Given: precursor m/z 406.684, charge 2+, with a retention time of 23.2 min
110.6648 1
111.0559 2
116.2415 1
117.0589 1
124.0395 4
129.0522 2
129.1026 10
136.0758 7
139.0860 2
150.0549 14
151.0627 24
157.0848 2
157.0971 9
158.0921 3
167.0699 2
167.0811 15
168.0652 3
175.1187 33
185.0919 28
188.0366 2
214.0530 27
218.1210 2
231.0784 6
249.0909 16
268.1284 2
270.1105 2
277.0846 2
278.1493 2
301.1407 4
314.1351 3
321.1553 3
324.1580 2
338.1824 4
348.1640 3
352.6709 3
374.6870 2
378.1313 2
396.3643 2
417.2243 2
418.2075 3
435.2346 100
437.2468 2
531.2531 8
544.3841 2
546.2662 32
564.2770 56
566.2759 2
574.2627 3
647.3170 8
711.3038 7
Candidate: TM(ox)EPYR
Posterior probability: 99%
Theoretical neutral mass: 811.3534 Da
Bonds covered: 5 of 5
Protein's organism: Homo sapiens
Neutral mass: 811.353 Da
Order not fixed by the main ion series: none
Annotated peaks:
110.6648 1 unknown
111.0559 2 unknown
116.2415 1 unknown
117.0589 1 unknown
124.0395 4 unknown
129.0522 2 unknown
129.1026 10 unknown
136.0758 7 imm. Y
139.0860 2 unknown
150.0549 14 unknown
151.0627 24 unknown
157.0848 2 unknown
157.0971 9 unknown
158.0921 3 y1-NH3
167.0699 2 unknown
167.0811 15 unknown
168.0652 3 unknown
175.1187 33 y1
185.0919 28 b2-CH4SO
188.0366 2 unknown
214.0530 27 unknown
218.1210 2 unknown
231.0784 6 b2-H2O
249.0909 16 b2
268.1284 2 unknown
270.1105 2 unknown
277.0846 2 int M(ox)E
278.1493 2 unknown
301.1407 4 unknown
314.1351 3 b3-CH4SO
321.1553 3 y2-NH3
324.1580 2 unknown
338.1824 4 y2
348.1640 3 unknown
352.6709 3 unknown
374.6870 2 prec-CH4SO++
378.1313 2 b3
396.3643 2 unknown
417.2243 2 y3-H2O
418.2075 3 y3-NH3
435.2346 100 y3
437.2468 2 unknown
531.2531 8 unknown
544.3841 2 unknown
546.2662 32 y4-H2O
564.2770 56 y4
566.2759 2 unknown
574.2627 3 unknown
647.3170 8 y5-CH4SO
711.3038 7 y5

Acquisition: This one is from Homo sapiens. The digest was prepared with trypsin. The experiment used HCD for fragmentation.